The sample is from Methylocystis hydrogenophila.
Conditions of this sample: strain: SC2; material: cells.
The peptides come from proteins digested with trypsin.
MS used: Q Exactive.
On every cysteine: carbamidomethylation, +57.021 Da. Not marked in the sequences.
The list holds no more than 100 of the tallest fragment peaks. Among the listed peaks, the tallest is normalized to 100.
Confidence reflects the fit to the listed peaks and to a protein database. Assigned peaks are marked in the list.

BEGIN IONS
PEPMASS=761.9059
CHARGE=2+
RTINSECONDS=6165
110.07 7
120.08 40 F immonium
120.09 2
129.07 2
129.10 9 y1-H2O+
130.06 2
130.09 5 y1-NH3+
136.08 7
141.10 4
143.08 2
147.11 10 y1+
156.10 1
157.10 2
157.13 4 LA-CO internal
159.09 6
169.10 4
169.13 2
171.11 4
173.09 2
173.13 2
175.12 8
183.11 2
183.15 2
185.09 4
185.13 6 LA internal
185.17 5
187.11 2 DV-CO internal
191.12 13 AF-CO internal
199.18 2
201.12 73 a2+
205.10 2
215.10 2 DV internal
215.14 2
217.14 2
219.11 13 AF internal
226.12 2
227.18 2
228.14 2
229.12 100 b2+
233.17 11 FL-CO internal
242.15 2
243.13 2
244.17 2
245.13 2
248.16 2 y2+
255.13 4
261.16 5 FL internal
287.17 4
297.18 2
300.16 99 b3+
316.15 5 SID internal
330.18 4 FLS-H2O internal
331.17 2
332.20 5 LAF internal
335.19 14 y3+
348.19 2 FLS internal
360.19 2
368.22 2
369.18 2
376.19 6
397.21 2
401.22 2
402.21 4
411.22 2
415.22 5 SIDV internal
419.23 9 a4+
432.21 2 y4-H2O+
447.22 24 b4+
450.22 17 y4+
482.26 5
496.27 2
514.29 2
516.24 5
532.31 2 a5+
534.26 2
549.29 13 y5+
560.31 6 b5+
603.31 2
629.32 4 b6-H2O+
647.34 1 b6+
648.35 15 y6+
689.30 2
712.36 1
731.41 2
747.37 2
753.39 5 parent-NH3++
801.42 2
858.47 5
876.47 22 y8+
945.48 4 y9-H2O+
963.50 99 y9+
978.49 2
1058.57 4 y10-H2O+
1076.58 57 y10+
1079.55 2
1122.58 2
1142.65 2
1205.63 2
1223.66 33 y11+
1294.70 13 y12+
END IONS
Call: DLAFLSIDVVDSTK
Chance of being right: 0.99
Modified residues: none | Chemical formula: C68H111N15O24 | Theoretical neutral mass: 1521.7926 Da | Matched intensity: 82% | Order not shown by the fragments: D1-L2, I7-D8